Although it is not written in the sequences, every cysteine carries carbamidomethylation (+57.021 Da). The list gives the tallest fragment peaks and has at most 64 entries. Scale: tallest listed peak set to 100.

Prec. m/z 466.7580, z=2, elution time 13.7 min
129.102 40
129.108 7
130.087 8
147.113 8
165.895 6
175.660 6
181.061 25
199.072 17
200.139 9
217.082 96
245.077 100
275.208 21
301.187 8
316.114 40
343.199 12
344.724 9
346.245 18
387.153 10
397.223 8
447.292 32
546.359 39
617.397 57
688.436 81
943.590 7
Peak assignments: {"y1 +K": 147.113, "y2 +K": 275.208, "y3 +A": 346.245, "y4 +T": 447.292, "y5 +V": 546.359, "y6 +A": 617.397, "y7 +A": 688.436, "y7++": 344.724, "b2 +DE": 245.077, "b3 +A": 316.114, "b4 +A": 387.153, "y1-H2O": 129.102, "y1-NH3": 130.087, "a2": 217.082, "int(AK)": 200.139, "int(TAK)": 301.187, "int(AAVT)": 343.199}
Call: DEAAVTAKK, probability 99%
Chemical formula: C39H69N11O15; Theoretical neutral mass: 931.4975 Da; Cleavages seen: 7 of 8; Source protein: Ribosomal protein L19 (LOC113496638, A0A7E5VTX2); Location: 192-200; Taxon: Trichoplusia ni; Precursor neutral mass: 931.501 Da

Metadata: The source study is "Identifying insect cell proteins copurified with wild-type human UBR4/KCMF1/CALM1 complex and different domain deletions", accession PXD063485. Species sampled: Trichoplusia ni. Sample conditions: strain: High Five cells; material: purified recombinant human UBR4/KCMF1/CALM1 complex with copurified insect proteins; extract: HisTrap affinity and size-exclusion purification. Enzymatic digestion was performed using Asp-N. These are HCD spectra acquired on Orbitrap Exploris 480.